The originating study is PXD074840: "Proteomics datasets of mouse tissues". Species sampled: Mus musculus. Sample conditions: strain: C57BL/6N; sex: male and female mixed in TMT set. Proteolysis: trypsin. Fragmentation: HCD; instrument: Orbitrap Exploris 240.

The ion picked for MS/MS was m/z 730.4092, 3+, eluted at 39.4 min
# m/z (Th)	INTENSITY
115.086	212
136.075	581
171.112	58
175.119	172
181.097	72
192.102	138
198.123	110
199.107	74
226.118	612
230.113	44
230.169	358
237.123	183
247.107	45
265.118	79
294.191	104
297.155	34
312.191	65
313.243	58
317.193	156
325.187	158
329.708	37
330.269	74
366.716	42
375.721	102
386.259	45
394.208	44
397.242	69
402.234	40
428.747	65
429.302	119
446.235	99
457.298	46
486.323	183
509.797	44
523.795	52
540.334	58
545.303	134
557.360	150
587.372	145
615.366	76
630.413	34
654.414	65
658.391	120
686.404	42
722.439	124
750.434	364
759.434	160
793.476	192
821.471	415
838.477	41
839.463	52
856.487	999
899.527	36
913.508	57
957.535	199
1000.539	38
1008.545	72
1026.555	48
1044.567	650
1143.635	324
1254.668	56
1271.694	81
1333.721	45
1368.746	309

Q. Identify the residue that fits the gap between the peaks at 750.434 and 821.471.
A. Observed 71.037, residue mass 71.037, matched to alanine (A).

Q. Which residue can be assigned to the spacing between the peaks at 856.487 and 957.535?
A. The peaks are 101.048 apart, matching threonine (T) with residue mass 101.048.

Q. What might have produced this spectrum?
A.
* YTQK(tmt)APQVSTPTLVEAAR, 99%

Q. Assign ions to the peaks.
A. 175.119 is y_1 +R; 317.193 is y_3 +AA; 446.235 is y_4 +E; 545.303 is y_5 +V; 658.391 is y_6 +L; 759.434 is y_7 +T; 856.487 is y_8 +P; 428.747 is y_8++; 957.535 is y_9 +T; 1044.567 is y_10 +S; 1143.635 is y_11 +V; 1271.694 is y_12 +Q; 1368.746 is y_13 +P; 265.118 is b_2 +YT; 750.434 is b_4 +QK(tmt); 375.721 is b_4++; 821.471 is b_5 +A; 523.795 is b_7++ +PQ; 1333.721 is b_10 +VST; 838.477 is y_8-H2O; 839.463 is y_8-NH3; 1026.555 is y_10-H2O; 1254.668 is y_12-NH3; 247.107 is b_2-H2O; 366.716 is b_4-H2O++; 402.234 is b_5-H2O++; 237.123 is a_2; 722.439 is a_4; 793.476 is a_5; 171.112 is TP-CO internal; 181.097 is TP-H2O internal; 198.123 is PQ-CO internal; 199.107 is TP internal; 226.118 is PQ internal; 230.113 is TQ internal; 297.155 is APQ internal; 312.191 is PTL internal; 325.187 is PQV internal; 429.302 is K(tmt)A internal; 486.323 is QK(tmt) internal; 557.360 is QK(tmt)A internal; 587.372 is TQK(tmt) internal; 654.414 is QK(tmt)AP internal; 136.075 is immonium Y; 230.169 is cleaved tag

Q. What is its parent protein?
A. Albumin (Alb, P07724), residues 435 to 452.

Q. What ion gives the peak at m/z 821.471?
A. The peak at m/z 821.471 belongs to b_5, i.e. the first 5 residues (YTQKA), charge 1+.

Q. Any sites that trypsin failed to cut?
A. Missed cleavages: 1; C-terminal to K4.

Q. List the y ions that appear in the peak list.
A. y1, y3, y4, y5, y6, y7, y8, y9, y10, y11, y12 and y13.